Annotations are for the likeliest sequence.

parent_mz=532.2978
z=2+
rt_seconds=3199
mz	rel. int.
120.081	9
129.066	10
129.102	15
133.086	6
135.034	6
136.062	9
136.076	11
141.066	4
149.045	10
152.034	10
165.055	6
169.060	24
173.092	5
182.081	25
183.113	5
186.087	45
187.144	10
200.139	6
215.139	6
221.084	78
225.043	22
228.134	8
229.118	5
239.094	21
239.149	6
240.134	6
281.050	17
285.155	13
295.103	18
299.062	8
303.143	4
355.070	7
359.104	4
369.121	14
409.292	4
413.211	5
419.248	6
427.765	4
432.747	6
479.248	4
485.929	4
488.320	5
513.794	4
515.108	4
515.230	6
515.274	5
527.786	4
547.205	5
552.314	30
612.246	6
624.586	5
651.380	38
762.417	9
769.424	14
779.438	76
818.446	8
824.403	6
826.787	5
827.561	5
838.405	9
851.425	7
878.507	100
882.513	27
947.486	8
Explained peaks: [(182.081, "y1+ +Y"), (552.314, "y4+ +RTL"), (651.380, "y5+ +V"), (779.438, "y6+ +Q"), (878.507, "y7+ +V"), (186.087, "b2+ +GQ"), (285.155, "b3+ +V"), (413.211, "b4+ +Q"), (769.424, "b7+ +VRT"), (882.513, "b8+ +L"), (762.417, "y6-NH3+"), (169.060, "b2-NH3+"), (187.144, "internal TL-CO"), (200.139, "internal QV-CO"), (215.139, "internal TL"), (228.134, "internal QV"), (136.076, "imm. Y")]
Rank 1: GQVQVRTLY (prob. 99%)
Molecular formula: C47H78N14O14
Calculated monoisotopic mass: 1062.5822 Da
Explained intensity: 51%
Cleavages seen: 6 of 8
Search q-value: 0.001
Protein match: Prostaglandin reductase 2 (PTGR2, Q8N8N7)
Organism: Homo sapiens

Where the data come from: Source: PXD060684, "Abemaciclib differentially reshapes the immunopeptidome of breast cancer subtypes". The sample originates from Homo sapiens. Experimental condition: strain: CAMA-1; material: cell line; health: breast adenocarcinoma (HR+); treatment: abemaciclib. No digest: the peptides were measured without adding a protease. The spectra were recorded on LTQ FT.